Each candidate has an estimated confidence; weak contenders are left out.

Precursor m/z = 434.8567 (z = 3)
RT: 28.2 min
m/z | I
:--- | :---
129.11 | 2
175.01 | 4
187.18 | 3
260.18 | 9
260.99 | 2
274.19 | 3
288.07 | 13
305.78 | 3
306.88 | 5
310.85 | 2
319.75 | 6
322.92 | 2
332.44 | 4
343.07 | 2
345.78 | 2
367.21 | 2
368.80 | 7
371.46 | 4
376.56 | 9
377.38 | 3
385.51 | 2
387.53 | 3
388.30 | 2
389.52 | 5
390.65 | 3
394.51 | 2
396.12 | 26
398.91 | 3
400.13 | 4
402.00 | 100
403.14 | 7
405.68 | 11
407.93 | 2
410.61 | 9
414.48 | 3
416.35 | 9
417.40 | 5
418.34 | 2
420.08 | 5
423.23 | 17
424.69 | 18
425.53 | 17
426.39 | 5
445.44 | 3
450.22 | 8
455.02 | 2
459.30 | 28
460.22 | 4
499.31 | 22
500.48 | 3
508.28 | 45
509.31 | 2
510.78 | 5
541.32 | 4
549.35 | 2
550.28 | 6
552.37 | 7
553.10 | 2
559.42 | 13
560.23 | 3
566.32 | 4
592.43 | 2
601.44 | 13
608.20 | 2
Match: TWS[+79.9663]PTTC[+57.0215]GGKK [strong]
Calculated mass: 1301.5475 Da
Error: +0.6 ppm
Explained intensity: 49%
From protein: SH2 domain-containing adapter protein B (Shb, Q6PD21)
Protein positions: 206-216
Protein's organism: Mus musculus
Measured neutral mass: 1301.548 Da
Assignments:
402.00  p-H3PO4^3
508.28  y9^2
459.30  y9-H3PO4^2
499.31  y9-H2O^2
424.69  y8^2
288.07  b2
601.44  y10^2
376.56  y7^2
260.18  a2
549.35  y5

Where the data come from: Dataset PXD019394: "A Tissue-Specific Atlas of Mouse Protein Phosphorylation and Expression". The sample was taken from Mus musculus. The sample: run type: fraction series; material: testis; extract: phosphopeptides, SCX-IMAC enrichment; fraction: 10. The peptides result from digestion with trypsin. The instrument was LTQ Orbitrap, and the fragmentation method was CID. MS2 resolution: low (0.5 m/z tolerance).